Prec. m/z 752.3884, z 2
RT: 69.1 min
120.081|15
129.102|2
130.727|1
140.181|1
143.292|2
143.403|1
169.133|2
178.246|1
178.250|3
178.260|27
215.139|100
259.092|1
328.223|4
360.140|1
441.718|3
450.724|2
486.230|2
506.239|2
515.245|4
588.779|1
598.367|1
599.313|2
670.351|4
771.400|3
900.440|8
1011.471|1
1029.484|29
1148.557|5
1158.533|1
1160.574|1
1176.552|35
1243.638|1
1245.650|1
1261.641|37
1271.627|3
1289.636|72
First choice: ERAELATEEFLPV
How sure: almost certain, 99%
Mods: none
Molecular formula: C67H106N16O23
Calculated mass: 1502.7617 Da
Precursor mass error: +0.4 ppm
Share of listed intensity explained: 88%
Bonds covered: 8 of 12
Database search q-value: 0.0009
Fragment annotation:
120.081: Imm-F
215.139: y2
259.092: internal-EE
328.223: y3
360.140: internal-TEE
441.718: b8-H2O++
450.724: b8++
486.230: b4
506.239: b9-H2O++
515.245: b9++
588.779: b10++
599.313: b5
670.351: b6
771.400: b7
900.440: b8
1011.471: b9-H2O
1029.484: b9
1148.557: a10
1158.533: b10-H2O
1176.552: b10
1261.641: a11
1271.627: b11-H2O
1289.636: b11

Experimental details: This one is from Homo sapiens. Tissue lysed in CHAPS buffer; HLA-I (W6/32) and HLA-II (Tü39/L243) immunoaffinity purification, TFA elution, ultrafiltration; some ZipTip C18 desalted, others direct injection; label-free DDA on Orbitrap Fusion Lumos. Sample conditions: material: brain tumor tissue; clinical group: medulloblastoma; extract: HLA class II immunoprecipitation (Tü39 and L243). No protease step here; the peptides were measured undigested. Spectra from Orbitrap Fusion Lumos, fragmentation method HCD.